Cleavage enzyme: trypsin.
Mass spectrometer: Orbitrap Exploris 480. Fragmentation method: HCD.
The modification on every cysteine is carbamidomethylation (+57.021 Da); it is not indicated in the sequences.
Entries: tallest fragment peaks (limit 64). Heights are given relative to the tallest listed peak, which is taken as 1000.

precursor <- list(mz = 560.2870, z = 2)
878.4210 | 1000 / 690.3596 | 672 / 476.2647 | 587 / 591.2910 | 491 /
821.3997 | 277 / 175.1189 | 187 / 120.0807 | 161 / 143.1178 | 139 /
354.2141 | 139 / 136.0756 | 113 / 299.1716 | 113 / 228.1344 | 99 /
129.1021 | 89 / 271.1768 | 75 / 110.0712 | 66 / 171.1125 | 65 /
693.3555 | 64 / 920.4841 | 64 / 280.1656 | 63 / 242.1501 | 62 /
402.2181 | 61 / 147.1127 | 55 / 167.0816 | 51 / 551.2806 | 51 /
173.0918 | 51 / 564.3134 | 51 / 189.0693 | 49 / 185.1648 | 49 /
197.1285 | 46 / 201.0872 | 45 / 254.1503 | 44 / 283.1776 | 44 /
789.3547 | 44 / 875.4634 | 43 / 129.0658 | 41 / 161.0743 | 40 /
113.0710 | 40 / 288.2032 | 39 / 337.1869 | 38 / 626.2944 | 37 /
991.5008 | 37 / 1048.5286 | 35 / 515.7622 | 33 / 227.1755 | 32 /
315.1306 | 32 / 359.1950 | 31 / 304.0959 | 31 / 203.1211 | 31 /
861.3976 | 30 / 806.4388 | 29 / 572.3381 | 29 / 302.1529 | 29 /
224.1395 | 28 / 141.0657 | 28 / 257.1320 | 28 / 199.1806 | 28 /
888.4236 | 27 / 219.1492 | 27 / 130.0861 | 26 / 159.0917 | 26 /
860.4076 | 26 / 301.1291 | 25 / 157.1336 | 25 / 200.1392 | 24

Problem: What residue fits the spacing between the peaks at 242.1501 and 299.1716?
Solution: Observed 57.0215, residue mass 57.0215, matched to glycine (G).

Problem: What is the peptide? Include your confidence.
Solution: AGLGMVDGMLR 99%

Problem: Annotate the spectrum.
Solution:
mz,ion
175.1189,y1
288.2032,y2
476.2647,y4
591.2910,y5
690.3596,y6
821.3997,y7
878.4210,y8
991.5008,y9
1048.5286,y10
129.0658,b2
242.1501,b3
299.1716,b4
271.1768,y2-NH3
402.2181,y3-NH3
860.4076,y8-H2O
861.3976,y8-NH3
515.7622,y10-H2O++
224.1395,b3-H2O
626.2944,b7-H2O
551.2806,parent-H2O++
143.1178,internal GL-CO
161.0743,internal GM-CO
171.1125,internal GL
189.0693,internal GM
228.1344,internal GLG
302.1529,internal LGM
304.0959,internal DGM

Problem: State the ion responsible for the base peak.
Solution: The m/z 878.4210 peak is y8, meaning the last 8 residues (GMVDGMLR), charge 1+.

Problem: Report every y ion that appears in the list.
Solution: y1, y2, y4, y5, y6, y7, y8, y9 and y10.